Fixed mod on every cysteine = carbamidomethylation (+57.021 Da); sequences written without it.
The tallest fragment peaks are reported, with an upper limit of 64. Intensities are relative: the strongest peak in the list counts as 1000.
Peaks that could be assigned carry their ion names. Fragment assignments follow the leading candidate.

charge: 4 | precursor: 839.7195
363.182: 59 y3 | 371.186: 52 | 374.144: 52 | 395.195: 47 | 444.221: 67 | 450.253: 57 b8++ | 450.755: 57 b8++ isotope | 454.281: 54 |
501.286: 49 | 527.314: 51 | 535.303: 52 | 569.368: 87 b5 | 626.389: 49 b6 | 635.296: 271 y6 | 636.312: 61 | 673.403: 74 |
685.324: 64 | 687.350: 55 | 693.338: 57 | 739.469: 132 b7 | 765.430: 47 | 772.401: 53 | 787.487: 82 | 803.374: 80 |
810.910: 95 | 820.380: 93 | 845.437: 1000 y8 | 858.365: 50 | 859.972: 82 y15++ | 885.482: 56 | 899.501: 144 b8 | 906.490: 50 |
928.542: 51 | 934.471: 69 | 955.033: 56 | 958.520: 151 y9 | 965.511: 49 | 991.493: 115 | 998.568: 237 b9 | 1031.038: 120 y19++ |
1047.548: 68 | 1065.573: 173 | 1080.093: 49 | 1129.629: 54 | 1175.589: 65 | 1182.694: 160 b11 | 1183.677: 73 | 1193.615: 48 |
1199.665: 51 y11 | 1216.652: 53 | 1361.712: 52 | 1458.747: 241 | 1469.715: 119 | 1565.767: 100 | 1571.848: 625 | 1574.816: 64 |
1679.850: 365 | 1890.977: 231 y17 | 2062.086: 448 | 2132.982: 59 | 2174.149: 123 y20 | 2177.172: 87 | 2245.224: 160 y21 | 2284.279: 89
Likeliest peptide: VLKDLGICVLALGIGDVYKEQLLPITGNSEK
Certainty: 0.99
Alternatives: none
Mods: only the fixed ones
Chemical formula: C151H255N37O46S
Precursor mass error: +0.5 ppm
Matched intensity: 41%
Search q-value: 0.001
Precursor neutral mass: 3354.849 Da

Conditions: organism=Mus musculus. Recorded for this sample: material: sperm from caudal epididymis; time: 8 weeks old; multiplexed genotypes: Tmem232 knockout and wild type. The proteins were cleaved with trypsin. Acquired on timsTOF Pro. Multiply charged fragments may be listed at their singly charged m/z, since the data were charge-deconvoluted.